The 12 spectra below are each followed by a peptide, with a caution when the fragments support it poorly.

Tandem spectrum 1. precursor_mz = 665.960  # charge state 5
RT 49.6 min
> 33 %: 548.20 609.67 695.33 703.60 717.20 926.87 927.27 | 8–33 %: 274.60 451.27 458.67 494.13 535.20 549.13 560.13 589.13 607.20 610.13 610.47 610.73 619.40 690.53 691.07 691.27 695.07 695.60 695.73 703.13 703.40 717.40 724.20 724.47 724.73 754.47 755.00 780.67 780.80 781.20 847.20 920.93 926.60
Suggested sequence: [+304.2071]-DDPSQSANVLGEAQK[+304.2071]LN[+0.9840]DSQAPK[+304.2071]
Match confidence: 0.35
Lower-ranked matches: [+304.2071]-DDPSQSANVLGEAQK[+304.2071]LNDSQ[+0.9840]APK[+304.2071] (prob. 0.15); [+304.2071]-DDPSQSANVLGEAQ[+0.9840]K[+304.2071]LNDSQAPK[+304.2071] (prob. 0.15); [+304.2071]-DDPSQSAN[+0.9840]VLGEAQK[+304.2071]LNDSQAPK[+304.2071] (prob. 0.10)
Matched peaks for the leading candidate: 451.27 is y1; 548.20 is y2; 274.60 is y2(2+); 619.40 is y3; 703.60 is y14(3+); 535.20 is b2; 847.20 is b5; 695.33 is b11(2+); 691.27 is a4; 549.13 is y2 isotope

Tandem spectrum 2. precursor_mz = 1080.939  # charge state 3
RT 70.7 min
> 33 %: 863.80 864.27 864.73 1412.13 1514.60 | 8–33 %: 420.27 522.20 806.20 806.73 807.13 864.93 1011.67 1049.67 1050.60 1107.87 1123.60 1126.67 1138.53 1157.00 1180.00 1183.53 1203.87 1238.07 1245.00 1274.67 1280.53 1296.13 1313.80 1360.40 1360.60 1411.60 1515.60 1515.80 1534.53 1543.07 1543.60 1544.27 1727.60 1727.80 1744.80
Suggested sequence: [+304.2071]-NGFIQSLK[+304.2071]DDPSQS[-18.0106]ANLLAEAK[+304.2071]
Match confidence: 0.20
Lower-ranked matches: [+304.2071]-NGFIQSLK[+304.2071]DDPS[-18.0106]QSANLLAEAK[+304.2071] (prob. 0.15)
Matched peaks for the leading candidate: 522.20 is y2; 1514.60 is y12; 1744.80 is y14; 1412.13 is y21(2+); 864.27 is b5; 1203.87 is b17(2+); 1296.13 is b19(2+); 1360.60 is b20(2+); 1727.80 is y14-NH3; 1180.00 is y17-H2O(2+); 806.20 is b9(2+) or y13-H2O(2+); 863.80 is b10(2+) or y14-H2O(2+); 1138.53 is b16-NH3(2+) or b16-H2O(2+); 1515.60 is y12 isotope

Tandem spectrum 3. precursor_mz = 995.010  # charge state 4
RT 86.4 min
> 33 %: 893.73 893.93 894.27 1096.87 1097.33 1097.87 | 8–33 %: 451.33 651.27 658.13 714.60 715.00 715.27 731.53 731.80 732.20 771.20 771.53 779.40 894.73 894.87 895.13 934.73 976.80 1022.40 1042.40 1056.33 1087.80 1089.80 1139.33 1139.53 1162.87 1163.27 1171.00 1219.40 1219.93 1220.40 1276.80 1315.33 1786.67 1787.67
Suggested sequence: [+304.2071]-EQQNAFYEILNMPNLNEEQRN[+0.9840]GFIQSLK[+304.2071]
Match confidence: 0.15
Lower-ranked matches: [+304.2071]-EQQN[+0.9840]AFYEILNMPNLNEEQRNGFIQSLK[+304.2071] (prob. 0.10); [+304.2071]-EQQNAFYEILN[+0.9840]MPNLNEEQRNGFIQSLK[+304.2071] (prob. 0.10); [+304.2071]-EQ[+0.9840]QNAFYEILNMPNLNEEQRNGFIQSLK[+304.2071] (prob. 0.05)
Matched peaks for the leading candidate: 451.33 is y1; 651.27 is y3; 779.40 is y4; 934.73 is y13(2+); 731.53 is y16(3+); 1219.40 is y18(2+); 1139.53 is y26(3+); 1022.40 is b6; 714.60 is b9(2+); 893.73 is b12(2+)

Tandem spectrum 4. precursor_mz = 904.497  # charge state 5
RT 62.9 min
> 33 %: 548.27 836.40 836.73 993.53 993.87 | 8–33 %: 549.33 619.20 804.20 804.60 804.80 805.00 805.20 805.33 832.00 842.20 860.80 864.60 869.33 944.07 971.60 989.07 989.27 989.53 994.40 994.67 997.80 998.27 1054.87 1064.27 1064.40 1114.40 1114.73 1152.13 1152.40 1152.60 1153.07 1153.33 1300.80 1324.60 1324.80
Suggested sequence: [+304.2071]-N[+0.9840]GFIQSLK[+304.2071]DDPSQSANVLGEAQK[+304.2071]LN[+0.9840]DSQAPK[+304.2071]
Match confidence: 0.15
Lower-ranked matches: [+304.2071]-N[+0.9840]GFIQSLK[+304.2071]DDPSQSANVLGEAQK[+304.2071]LNDSQ[+0.9840]APK[+304.2071] (prob. 0.10); [+304.2071]-N[+0.9840]GFIQSLK[+304.2071]DDPSQSANVLGEAQK[+304.2071]LNDSQAPK[+304.2071] selected as M+1 (prob. 0.10); [+304.2071]-NGFIQSLK[+304.2071]DDPSQSANVLGEAQK[+304.2071]LN[+0.9840]DSQAPK[+304.2071] selected as M+1 (prob. 0.10)
Matched peaks for the leading candidate: 548.27 is y2; 619.20 is y3; 998.27 is y13(2+); 864.60 is b10(2+); 1114.73 is b23(3+); 1300.80 is b28(3+); 1324.60 is b29(3+); 1064.27 is b14(2+) or y7; 1152.13 is y24(3+) or y16-H2O(2+); 549.33 is y2 isotope

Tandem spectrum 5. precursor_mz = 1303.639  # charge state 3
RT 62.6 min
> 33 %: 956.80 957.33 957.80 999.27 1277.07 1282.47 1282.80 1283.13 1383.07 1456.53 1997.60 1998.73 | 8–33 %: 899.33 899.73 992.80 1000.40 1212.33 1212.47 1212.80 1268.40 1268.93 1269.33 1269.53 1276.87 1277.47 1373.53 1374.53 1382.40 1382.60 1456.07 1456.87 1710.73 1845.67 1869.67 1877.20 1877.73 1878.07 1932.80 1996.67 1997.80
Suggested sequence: [+304.2071]-ADNNFNK[+304.2071]EQQN[+0.9840]AFYEILNM[+15.9949]PNLNEEQR
Match confidence: 0.30
Lower-ranked matches: [+304.2071]-ADN[+0.9840]NFNK[+304.2071]EQQNAFYEILNM[+15.9949]PNLNEEQR (prob. 0.10); [+304.2071]-ADNNFN[+0.9840]K[+304.2071]EQQNAFYEILNM[+15.9949]PNLNEEQR (prob. 0.10); [+304.2071]-ADNN[+0.9840]FNK[+304.2071]EQQNAFYEILNM[+15.9949]PNLNEEQR (prob. 0.10)
Matched peaks for the leading candidate: 1373.53 is y11; 899.73 is b10(2+); 956.80 is b11(2+); 992.80 is b12(2+); 1212.47 is b15(2+); 1268.93 is b16(2+); 1382.40 is b18(2+); 999.27 is y16(2+) or y8; 1456.07 is b19(2+) or y21-H2O(2+); 1374.53 is y11 isotope

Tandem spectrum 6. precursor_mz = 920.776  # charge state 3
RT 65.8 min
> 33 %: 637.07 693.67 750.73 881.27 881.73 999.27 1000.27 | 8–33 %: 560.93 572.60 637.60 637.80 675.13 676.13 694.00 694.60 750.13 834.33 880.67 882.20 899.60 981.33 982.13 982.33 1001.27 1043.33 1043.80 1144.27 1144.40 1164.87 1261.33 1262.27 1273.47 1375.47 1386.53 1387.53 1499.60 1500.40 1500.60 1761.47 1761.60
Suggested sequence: [+304.2071]-DQQSAFYEILN[+0.9840]M[+15.9949]PNLNEEQR
Match confidence: 0.75
Lower-ranked matches: [+304.2071]-DQQSAFYEILNM[+15.9949]PN[+0.9840]LNEEQR (prob. 0.15); [+304.2071]-DQQSAFYEILNM[+15.9949]PNLN[+0.9840]EEQR (prob. 0.05)
Matched peaks for the leading candidate: 675.13 is y5; 1261.33 is y10; 676.13 is b3; 834.33 is b5; 981.33 is b6; 1144.40 is b7; 572.60 is b7(2+); 1273.47 is b8; 637.07 is b8(2+); 1386.53 is b9; 693.67 is b9(2+); 1499.60 is b10; 750.73 is b10(2+); 881.27 is b12(2+); 1043.80 is b15(2+); 1164.87 is b17(2+); 999.27 is y8 or y16(2+); 1761.60 is b12 or y14-H2O; 1262.27 is y10 isotope; 1387.53 is b9 isotope

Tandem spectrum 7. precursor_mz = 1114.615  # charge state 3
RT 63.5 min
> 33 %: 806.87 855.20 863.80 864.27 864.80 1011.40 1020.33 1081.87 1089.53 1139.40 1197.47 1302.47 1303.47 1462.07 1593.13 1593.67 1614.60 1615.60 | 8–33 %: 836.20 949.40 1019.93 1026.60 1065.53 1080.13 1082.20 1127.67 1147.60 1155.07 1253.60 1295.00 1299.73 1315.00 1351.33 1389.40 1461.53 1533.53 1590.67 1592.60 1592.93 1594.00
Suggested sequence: [+304.2071]-NGFIQSLK[+304.2071]DDPSQSAN[-17.0265]VLGEAQK[+304.2071]
Match confidence: 0.30
Matched peaks: 836.20 is y5; 949.40 is y6; 1139.40 is y16(2+); 1462.07 is y22(2+); 864.27 is b5; 863.80 is b10(2+); 1020.33 is b13(2+); 1147.60 is b16(2+); 1197.47 is b17(2+); 1253.60 is b18(2+); 1295.00 is y19-NH3(2+) or y19-H2O(2+)

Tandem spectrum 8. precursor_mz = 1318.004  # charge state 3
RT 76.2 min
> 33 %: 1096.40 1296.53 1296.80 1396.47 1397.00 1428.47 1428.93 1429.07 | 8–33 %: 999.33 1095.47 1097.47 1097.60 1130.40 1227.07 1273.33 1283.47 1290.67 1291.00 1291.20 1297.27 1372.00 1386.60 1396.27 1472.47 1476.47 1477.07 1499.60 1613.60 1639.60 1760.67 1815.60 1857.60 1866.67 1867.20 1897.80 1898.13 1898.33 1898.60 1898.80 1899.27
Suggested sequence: [+304.2071]-DQQSAFYEILNM[+15.9949]PNLNEEQRN[+0.9840]GFIQSLK[+304.2071]
Match confidence: 0.20
Lower-ranked matches: [+304.2071]-DQQSAFYEILNM[+15.9949]PNLNEEQRNGFIQ[+0.9840]SLK[+304.2071] (prob. 0.10)
Matched peaks for the leading candidate: 1227.07 is y18(2+); 1283.47 is y19(2+); 1273.33 is b8; 1386.60 is b9; 1499.60 is b10; 1613.60 is b11; 1760.67 is b12; 1857.60 is b13; 1428.47 is b21(2+); 1477.07 is y22-H2O(2+); 1096.40 is y7 or y16(2+)

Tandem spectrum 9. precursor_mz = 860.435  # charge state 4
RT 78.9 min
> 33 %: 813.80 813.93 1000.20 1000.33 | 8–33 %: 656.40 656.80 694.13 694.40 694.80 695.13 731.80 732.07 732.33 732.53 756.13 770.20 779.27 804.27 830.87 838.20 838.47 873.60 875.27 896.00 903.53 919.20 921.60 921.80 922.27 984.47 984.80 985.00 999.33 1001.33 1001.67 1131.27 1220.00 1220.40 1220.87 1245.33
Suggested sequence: [+304.2071]-FN[+0.9840]K[+304.2071]DQQSAFYEILNMPN[+0.9840]LNEEQR
Match confidence: 0.15
Lower-ranked matches: [+304.2071]-FN[+0.9840]K[+304.2071]DQQSAFYEILNMPNLN[+0.9840]EEQR (prob. 0.15); [+304.2071]-FN[+0.9840]K[+304.2071]DQQSAFYEILNMPNLNEEQ[+0.9840]R (prob. 0.10); [+304.2071]-FNK[+304.2071]DQ[+0.9840]QSAFYEILNMPN[+0.9840]LNEEQR (prob. 0.05)
Matched peaks for the leading candidate: 1000.20 is y8; 1131.27 is y9; 1245.33 is y10; 999.33 is b3; 838.47 is b9(2+); 984.80 is b11(2+); 1220.00 is b15(2+); 770.20 is y6-H2O

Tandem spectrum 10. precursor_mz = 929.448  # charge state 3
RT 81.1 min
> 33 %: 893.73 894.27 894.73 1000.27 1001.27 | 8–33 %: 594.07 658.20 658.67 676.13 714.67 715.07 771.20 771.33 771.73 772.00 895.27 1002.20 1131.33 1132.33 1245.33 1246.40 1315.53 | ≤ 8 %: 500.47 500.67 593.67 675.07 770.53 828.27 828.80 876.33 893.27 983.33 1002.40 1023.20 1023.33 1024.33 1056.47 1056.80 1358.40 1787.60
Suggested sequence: [+304.2071]-EQQN[+0.9840]AFYEILNMPN[+0.9840]LNEEQR
Match confidence: 0.25
Lower-ranked matches: [+304.2071]-EQQN[+0.9840]AFYEILNMPNLN[+0.9840]EEQR (prob. 0.15); [+304.2071]-EQ[+0.9840]QNAFYEILNMPN[+0.9840]LNEEQR (prob. 0.10); [+304.2071]-EQQ[+0.9840]NAFYEILNMPN[+0.9840]LNEEQR (prob. 0.10)
Matched peaks for the leading candidate: 675.07 is y5; 1000.27 is y8; 500.67 is y8(2+); 1131.33 is y9; 1245.33 is y10; 1358.40 is y11; 876.33 is b5; 1023.20 is b6; 593.67 is b7(2+); 1315.53 is b8; 715.07 is b9(2+); 771.73 is b10(2+); 828.27 is b11(2+); 893.73 is b12(2+); 1056.47 is b15(2+); 983.33 is y8-NH3; 658.20 is y5-NH3 or b8(2+); 1001.27 is y8 isotope; 1132.33 is y9 isotope; 1246.40 is y10 isotope

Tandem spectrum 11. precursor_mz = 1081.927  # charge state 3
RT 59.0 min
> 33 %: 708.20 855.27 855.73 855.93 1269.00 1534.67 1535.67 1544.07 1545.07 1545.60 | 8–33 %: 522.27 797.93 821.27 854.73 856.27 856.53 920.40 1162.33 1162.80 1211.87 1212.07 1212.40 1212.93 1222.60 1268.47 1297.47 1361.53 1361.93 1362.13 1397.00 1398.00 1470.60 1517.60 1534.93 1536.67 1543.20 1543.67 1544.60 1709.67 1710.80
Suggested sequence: [+304.2071]-N[-17.0265]GFIQSLK[+304.2071]DDPSQSTNVLGEAK[+304.2071]
Match confidence: 0.30
Lower-ranked matches: [+304.2071]-NGFIQ[-17.0265]SLK[+304.2071]DDPSQSTNVLGEAK[+304.2071] (prob. 0.05)
Matched peaks for the leading candidate: 522.27 is y2; 708.20 is y4; 821.27 is y5; 920.40 is y6; 1222.60 is y9; 1534.67 is y12; 797.93 is b9(2+); 1709.67 is b10; 855.27 is b10(2+); 1162.33 is b16(2+); 1212.07 is b17(2+); 1269.00 is b18(2+); 1297.47 is b19(2+); 1361.93 is b20(2+); 1397.00 is b21(2+); 1517.60 is y12-NH3; 1710.80 is b10 isotope

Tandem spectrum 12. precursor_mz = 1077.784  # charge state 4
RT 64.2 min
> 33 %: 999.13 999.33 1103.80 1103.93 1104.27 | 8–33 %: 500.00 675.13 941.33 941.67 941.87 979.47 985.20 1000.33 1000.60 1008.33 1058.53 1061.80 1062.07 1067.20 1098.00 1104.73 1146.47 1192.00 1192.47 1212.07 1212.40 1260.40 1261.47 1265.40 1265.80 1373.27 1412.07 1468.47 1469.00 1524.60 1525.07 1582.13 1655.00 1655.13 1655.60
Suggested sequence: [+304.2071]-ADAQQNK[+100.0160]FNK[+304.2071]DQQSAFYEILNM[+15.9949]PNLNEEQR
Match confidence: 0.30
Matched peaks: 675.13 is y5; 999.33 is y8; 1146.47 is y9; 1260.40 is y10; 985.20 is b11(2+); 1192.47 is b15(2+); 1265.40 is b16(2+); 1412.07 is b18(2+); 941.33 is b18(3+); 1524.60 is b20(2+); 1582.13 is b21(2+); 1655.60 is b22(2+); 1103.93 is b22(3+); 1212.07 is b25(3+); 1468.47 is b19(2+) or y12-H2O; 1000.33 is y8 isotope; 1261.47 is y10 isotope

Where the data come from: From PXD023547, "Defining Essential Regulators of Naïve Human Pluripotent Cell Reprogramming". Material from Homo sapiens was analysed. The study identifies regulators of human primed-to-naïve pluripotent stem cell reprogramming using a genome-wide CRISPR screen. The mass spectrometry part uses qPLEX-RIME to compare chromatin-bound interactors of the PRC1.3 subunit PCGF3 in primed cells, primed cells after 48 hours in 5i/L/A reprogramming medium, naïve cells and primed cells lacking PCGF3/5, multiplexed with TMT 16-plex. Sample conditions: material: pluripotent stem cell chromatin; extract: anti-PCGF3+5 chromatin immunoprecipitation (RIME). Protease: trypsin. Tandem mass spectra were obtained on Orbitrap Fusion Lumos by means of CID fragmentation. Fragment tolerance: 0.5 m/z.